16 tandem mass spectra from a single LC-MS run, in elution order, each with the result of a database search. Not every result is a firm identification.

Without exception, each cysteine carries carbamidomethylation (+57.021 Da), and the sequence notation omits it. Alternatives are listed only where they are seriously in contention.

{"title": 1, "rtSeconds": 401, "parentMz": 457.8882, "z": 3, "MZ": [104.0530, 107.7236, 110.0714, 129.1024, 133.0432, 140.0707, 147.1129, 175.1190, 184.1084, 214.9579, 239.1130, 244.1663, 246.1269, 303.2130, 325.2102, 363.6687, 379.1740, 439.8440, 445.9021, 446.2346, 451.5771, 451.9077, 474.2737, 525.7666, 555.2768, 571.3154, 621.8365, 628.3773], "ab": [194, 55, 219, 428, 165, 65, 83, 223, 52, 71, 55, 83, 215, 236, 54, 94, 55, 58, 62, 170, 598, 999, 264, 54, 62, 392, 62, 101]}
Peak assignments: no assignments
Best match: unidentified

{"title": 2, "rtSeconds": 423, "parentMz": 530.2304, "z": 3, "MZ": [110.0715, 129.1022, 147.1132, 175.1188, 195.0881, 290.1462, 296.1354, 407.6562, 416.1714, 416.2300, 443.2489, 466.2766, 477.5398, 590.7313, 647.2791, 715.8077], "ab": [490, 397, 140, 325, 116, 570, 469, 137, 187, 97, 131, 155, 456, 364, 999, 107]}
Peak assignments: immonium H = 110.07, y1 = 175.12, internal-GH = 195.09, y2 = 290.15, b3 = 296.14, y11^3+ = 477.54, y9^2+ = 590.73, y10^2+ = 647.28, y11^2+ = 715.81
Best match: TGHISRECDQDDR [0.90]
Theoretical neutral mass: 1587.6696 Da; Error: -0.1 ppm; Bonds covered: 5 of 12

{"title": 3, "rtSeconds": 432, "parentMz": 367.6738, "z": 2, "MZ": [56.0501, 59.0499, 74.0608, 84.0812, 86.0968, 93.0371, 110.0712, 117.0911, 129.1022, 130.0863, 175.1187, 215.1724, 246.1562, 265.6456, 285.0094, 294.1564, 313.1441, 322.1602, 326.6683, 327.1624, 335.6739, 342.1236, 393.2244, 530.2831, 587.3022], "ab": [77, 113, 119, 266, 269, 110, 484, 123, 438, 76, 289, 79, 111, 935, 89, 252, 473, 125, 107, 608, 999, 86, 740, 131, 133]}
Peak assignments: no assignments
Best match: no reliable match

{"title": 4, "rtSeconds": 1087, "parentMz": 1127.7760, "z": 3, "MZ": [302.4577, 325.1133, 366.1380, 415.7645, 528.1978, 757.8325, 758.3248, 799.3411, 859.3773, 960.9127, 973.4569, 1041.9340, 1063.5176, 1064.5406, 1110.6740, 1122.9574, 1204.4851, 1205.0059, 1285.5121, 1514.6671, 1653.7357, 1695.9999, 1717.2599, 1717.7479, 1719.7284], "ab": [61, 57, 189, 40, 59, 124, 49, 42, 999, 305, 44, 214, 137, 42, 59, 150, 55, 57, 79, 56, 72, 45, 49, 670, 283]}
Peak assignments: no assignments
Best match: no confident match

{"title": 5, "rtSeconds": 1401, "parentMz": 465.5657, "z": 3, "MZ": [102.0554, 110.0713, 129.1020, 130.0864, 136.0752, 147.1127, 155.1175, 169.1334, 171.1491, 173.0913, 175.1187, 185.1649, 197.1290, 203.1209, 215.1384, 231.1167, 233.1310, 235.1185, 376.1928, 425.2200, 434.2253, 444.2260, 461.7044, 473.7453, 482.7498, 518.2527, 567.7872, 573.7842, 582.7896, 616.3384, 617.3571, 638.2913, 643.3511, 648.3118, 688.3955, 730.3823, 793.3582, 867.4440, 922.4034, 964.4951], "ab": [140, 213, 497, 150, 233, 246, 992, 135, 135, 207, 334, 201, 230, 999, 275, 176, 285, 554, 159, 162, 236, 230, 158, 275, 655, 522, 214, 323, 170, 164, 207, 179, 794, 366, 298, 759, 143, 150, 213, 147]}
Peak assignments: no assignments
Best match: unassigned

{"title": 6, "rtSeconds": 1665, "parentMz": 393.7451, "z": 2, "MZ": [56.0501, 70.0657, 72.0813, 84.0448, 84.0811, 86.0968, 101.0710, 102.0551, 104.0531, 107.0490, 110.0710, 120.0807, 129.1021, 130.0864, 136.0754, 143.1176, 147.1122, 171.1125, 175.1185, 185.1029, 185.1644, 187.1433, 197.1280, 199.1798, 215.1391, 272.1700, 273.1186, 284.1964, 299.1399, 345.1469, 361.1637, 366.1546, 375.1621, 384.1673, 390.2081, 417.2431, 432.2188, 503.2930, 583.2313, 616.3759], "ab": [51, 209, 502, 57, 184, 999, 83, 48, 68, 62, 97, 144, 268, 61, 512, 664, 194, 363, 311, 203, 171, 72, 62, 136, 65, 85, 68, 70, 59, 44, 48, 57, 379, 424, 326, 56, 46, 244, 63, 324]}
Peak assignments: immonium V = 72.08, immonium Q-NH3 = 84.04, immonium L/I = 86.10, immonium Q = 101.07, a2 = 143.12, b2 = 171.11, y1 = 175.12, b3 = 284.20, y3 = 390.21, y4 = 503.29, y5 = 616.38
Best match: AVLLSQR [0.40] / something unlisted [0.60]

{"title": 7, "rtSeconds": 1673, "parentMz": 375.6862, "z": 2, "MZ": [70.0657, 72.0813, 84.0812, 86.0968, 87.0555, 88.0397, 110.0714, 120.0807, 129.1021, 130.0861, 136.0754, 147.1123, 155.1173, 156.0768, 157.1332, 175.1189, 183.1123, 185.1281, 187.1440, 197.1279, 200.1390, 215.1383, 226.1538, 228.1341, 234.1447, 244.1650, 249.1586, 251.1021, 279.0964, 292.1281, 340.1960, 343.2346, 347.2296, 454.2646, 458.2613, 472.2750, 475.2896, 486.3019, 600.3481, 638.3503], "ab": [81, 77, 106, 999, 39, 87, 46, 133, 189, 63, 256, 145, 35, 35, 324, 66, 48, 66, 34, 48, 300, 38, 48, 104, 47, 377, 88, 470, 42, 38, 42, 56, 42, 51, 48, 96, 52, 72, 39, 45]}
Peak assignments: no assignments
Best match: unassigned

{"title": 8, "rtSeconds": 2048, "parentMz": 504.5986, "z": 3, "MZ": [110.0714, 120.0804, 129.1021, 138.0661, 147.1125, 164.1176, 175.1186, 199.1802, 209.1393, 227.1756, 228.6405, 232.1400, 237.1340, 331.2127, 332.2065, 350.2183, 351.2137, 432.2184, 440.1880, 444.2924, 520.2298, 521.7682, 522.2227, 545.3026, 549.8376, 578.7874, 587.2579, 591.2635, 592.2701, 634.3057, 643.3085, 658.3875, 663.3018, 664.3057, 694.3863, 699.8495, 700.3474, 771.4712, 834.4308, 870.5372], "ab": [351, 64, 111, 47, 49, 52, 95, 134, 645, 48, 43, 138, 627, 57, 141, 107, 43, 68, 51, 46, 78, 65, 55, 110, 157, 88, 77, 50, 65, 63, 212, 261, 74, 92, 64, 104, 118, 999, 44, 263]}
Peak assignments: y1 = 175.12, a2 = 199.18, b2 = 227.18, y8^2+ = 521.77, y9^2+ = 578.79, y10-H2O^2+ = 634.31, y10^2+ = 643.31, y11^2+ = 699.85, y11^2+ M+1 = 700.35
Best match: ILENPEDIQERR [0.90]
Theoretical neutral mass: 1510.7740 Da; Error: +0.0 ppm; Bonds covered: 5 of 11

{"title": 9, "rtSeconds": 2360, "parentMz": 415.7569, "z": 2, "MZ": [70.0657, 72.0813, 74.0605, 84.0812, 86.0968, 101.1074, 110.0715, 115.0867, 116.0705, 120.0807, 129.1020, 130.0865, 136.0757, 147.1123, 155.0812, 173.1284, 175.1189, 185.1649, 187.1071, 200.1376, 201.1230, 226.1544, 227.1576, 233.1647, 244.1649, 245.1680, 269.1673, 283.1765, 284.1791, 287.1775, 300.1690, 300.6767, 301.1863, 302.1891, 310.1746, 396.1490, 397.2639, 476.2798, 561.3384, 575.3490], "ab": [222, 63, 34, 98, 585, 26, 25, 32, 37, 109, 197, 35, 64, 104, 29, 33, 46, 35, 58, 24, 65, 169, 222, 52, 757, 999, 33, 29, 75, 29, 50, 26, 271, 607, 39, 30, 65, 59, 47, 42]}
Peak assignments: no assignments
Best match: none found

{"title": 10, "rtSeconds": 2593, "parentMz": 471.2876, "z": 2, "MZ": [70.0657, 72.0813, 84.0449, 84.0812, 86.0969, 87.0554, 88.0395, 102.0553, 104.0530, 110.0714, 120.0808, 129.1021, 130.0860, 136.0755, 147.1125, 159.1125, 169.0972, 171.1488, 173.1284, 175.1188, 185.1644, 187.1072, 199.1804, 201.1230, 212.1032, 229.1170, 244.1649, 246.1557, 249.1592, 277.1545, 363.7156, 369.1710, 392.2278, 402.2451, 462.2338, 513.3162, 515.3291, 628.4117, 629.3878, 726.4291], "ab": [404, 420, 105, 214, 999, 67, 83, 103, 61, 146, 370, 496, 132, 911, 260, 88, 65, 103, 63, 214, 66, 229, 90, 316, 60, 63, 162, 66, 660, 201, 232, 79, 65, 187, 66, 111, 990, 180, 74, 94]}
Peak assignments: no assignments
Best match: unknown

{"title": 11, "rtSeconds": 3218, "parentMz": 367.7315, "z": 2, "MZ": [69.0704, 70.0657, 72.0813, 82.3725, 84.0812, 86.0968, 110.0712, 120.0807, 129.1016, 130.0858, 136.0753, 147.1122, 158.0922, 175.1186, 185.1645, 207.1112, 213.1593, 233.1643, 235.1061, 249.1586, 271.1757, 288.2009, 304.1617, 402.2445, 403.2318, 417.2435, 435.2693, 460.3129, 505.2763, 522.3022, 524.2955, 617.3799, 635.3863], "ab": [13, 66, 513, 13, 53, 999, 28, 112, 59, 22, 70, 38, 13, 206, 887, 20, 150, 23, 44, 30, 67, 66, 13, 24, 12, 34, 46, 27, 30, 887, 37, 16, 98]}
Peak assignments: no assignments
Best match: no confident match

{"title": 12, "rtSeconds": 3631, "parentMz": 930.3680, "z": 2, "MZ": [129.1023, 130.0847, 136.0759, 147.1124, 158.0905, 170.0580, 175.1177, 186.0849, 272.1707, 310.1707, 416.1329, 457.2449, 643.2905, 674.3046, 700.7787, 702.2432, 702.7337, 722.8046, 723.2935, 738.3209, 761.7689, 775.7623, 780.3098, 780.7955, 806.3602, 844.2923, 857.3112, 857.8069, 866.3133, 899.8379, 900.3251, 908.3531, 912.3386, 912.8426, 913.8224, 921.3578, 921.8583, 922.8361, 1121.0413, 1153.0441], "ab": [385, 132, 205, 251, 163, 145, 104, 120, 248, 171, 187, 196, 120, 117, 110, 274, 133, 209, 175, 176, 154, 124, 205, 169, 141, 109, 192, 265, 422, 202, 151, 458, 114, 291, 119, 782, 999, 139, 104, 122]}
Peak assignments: no assignments
Best match: no peptide assigned

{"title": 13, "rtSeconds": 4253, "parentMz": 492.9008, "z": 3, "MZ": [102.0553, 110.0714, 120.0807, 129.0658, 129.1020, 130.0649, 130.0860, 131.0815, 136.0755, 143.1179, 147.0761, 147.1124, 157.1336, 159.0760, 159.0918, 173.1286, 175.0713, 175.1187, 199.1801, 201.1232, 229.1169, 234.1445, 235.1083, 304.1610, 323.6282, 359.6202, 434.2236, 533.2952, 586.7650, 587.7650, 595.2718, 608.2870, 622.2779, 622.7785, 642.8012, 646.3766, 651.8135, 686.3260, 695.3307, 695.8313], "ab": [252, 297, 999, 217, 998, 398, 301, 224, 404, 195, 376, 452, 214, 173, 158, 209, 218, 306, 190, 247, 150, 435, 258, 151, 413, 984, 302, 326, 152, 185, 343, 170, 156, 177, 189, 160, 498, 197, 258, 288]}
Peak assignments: no assignments
Best match: no reliable match

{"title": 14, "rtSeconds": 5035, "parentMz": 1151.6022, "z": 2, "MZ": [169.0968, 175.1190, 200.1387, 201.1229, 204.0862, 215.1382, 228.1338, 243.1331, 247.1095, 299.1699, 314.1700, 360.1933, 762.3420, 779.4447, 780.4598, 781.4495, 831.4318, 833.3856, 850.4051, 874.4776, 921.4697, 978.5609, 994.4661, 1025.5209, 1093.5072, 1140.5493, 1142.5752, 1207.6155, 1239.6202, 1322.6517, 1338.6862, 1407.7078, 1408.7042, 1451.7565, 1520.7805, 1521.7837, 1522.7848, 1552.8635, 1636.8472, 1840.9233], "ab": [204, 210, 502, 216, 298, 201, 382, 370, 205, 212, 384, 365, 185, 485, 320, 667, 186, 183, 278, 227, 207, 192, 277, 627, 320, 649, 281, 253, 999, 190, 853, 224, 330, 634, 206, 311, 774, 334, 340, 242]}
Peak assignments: no assignments
Best match: not identified

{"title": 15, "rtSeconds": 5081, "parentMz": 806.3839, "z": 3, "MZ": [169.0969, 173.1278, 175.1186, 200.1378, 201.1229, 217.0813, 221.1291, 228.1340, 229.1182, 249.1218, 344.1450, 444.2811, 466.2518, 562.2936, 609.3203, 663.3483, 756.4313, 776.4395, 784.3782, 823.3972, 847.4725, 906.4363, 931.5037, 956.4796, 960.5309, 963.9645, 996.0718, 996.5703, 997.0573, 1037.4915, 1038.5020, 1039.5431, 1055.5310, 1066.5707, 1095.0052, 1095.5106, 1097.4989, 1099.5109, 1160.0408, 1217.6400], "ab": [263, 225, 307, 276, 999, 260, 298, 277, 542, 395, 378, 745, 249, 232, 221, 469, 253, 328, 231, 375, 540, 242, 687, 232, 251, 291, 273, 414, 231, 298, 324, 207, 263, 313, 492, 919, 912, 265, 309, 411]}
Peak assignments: no assignments
Best match: unassigned

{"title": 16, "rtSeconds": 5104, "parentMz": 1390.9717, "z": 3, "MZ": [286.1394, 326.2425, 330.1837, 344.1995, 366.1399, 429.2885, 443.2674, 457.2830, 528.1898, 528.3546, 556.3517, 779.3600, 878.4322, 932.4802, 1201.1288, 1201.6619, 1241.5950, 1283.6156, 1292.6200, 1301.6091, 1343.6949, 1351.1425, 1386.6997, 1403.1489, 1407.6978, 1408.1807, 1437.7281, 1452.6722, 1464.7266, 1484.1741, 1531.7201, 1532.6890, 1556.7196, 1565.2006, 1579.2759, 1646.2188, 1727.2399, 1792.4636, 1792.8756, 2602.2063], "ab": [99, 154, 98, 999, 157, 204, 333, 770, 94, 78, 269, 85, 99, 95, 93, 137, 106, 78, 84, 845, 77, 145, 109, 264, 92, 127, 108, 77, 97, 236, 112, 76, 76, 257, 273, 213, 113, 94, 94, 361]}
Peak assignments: no assignments
Best match: no peptide assigned

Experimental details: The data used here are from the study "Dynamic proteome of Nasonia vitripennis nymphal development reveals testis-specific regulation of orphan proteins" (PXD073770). Taxon: Nasonia vitripennis. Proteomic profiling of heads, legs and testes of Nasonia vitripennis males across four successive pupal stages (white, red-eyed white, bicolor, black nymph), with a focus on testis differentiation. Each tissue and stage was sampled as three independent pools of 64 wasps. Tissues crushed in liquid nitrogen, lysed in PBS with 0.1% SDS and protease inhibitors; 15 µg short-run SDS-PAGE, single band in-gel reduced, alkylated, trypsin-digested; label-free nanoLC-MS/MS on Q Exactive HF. Digestion protease: trypsin. What were the spectra measured on? Q Exactive HF.